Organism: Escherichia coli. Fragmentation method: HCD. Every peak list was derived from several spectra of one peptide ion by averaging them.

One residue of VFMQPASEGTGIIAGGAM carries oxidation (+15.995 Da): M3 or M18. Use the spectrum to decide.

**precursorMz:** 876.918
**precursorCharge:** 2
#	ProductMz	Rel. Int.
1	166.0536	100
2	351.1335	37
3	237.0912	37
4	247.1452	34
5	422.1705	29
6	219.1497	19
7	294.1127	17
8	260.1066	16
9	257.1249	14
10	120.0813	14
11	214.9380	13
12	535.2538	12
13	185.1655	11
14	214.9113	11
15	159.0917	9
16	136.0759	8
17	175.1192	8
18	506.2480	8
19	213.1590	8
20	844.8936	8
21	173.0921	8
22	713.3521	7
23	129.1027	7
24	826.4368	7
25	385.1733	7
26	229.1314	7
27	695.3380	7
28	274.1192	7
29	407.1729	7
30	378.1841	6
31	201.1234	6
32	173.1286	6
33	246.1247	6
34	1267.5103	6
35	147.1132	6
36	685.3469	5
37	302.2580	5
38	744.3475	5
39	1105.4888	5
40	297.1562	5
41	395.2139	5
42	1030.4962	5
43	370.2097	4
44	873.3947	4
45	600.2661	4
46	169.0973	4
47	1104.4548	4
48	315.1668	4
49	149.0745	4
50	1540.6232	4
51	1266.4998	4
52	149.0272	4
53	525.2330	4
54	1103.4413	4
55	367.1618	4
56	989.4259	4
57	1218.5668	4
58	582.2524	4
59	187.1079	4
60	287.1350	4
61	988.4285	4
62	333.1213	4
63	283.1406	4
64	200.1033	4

The ions y1 at 166.0536, y2 at 237.0912 and y4 at 351.1335 fit M18 and not M3. Modification site M18, peptide VFMQPASEGTGIIAGGAM[Oxidation].

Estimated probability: 0.99
Peaks accounted for: 166.0536 y1 | 237.0912 y2 | 294.1127 y3 | 351.1335 y4 | 422.1705 y5 | 535.2538 y6 | 247.1452 b2 | 378.1841 b3 | 506.2480 b4 | 1105.4888 b11 | 1218.5668 b12 | 173.0921 y2-CH4SO | 287.1350 y4-CH4SO | 333.1213 y4-H2O | 229.1314 b2-H2O | 744.3475 b7-NH3 | 873.3947 b8-NH3 | 219.1497 a2 | 169.0973 internal PA | 257.1249 internal AGGA | 260.1066 internal MQ | 297.1562 internal QPA | 385.1733 internal PASE | 407.1729 internal FMQ | 120.0813 immonium F